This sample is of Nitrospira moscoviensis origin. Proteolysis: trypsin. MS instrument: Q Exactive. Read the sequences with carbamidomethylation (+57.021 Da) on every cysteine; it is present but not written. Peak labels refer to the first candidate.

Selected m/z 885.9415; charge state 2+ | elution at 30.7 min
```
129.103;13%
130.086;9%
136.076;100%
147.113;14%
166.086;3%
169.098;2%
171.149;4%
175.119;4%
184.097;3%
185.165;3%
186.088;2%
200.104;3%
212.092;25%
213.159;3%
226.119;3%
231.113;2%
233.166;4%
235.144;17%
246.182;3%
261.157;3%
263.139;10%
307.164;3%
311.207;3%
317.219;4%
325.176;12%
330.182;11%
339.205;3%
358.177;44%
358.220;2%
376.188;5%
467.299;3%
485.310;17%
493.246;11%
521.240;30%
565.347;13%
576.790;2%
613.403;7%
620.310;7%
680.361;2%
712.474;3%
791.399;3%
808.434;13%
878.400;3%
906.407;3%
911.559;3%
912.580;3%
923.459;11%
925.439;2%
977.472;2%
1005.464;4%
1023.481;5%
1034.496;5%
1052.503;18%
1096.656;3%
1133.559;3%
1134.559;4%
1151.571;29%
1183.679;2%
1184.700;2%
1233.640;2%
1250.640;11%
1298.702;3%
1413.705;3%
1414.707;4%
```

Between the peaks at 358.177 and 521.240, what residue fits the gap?
Measured gap 163.063 versus residue mass 163.063: a match to tyrosine (Y).

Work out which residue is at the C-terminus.
Lysine [K].

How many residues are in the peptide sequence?
14 residues.

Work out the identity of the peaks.
147.113 (y1+) | 246.182 (y2+) | 565.347 (y4+) | 808.434 (y6+) | 923.459 (y7+) | 1052.503 (y8+) | 1151.571 (y9+) | 1250.640 (y10+) | 1413.705 (y11+) | 358.177 (b3+) | 521.240 (b4+) | 620.310 (b5+) | 129.103 (y1-H2O+) | 130.086 (y1-NH3+) | 791.399 (y6-NH3+) | 1034.496 (y8-H2O+) | 1133.559 (y9-H2O+) | 231.113 (a2+) | 330.182 (a3+) | 493.246 (a4+) | 235.144 (int(VY-CO)) | 263.139 (int(VY)) | 136.076 (immonium Y) | 1134.559 (y9-H2O+ isotope) | 1414.707 (y11+ isotope)

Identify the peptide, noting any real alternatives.
[Gln->pyro-Glu]-QFVYVVEDQDRYVK
Reliability: 99%